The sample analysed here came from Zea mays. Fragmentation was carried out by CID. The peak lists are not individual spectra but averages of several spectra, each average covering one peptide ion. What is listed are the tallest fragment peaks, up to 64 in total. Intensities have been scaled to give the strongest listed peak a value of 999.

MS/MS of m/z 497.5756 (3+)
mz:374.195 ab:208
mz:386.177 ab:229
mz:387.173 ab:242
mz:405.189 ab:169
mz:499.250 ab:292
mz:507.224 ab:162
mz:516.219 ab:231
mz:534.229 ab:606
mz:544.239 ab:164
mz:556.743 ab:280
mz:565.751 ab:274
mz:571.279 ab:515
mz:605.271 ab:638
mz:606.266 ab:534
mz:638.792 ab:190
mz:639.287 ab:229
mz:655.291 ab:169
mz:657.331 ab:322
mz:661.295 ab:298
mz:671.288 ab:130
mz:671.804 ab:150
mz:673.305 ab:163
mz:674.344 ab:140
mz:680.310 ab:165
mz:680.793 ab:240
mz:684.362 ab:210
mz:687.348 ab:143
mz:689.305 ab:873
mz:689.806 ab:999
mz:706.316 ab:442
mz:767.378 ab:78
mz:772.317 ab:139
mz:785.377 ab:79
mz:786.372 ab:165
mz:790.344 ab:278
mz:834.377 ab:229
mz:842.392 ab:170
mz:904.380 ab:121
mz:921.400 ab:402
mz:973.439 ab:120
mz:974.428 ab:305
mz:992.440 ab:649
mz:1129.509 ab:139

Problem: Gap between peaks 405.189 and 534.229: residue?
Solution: The match is glutamate (E): gap 129.040, residue mass 129.043.

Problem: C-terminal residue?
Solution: The residue is lysine (K).

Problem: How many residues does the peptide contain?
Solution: 13 residues.

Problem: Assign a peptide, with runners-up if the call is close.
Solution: ITFHASQTAEEEK, probability 99%

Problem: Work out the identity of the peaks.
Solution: 689.806: y12^2 isotope | 689.305: y12^2 | 992.440: y9 | 605.271: y5 | 534.229: y4 | 706.316: y6 | 921.400: y8 | 657.331: b6 | 974.428: y9-18 | 499.250: b4 | 556.743: y10-17^2 | 387.173: y3-18 | 680.793: y12-17^2 | 516.219: y4-18 | 386.177: TFH internal | 639.287: y11^2 isotope | 834.377: y7 | 638.792: y11^2 | 405.189: y3 | 680.310: y12-18^2 | 1129.509: y10 | 904.380: y8-17 | 785.377: b7 | 767.378: b7-18

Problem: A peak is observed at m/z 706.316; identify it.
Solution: Ion: y6. m/z: 706.316. Corresponds to the last 6 residues (TAEEEK), charge 1+.

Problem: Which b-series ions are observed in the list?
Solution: b4, b6 and b7.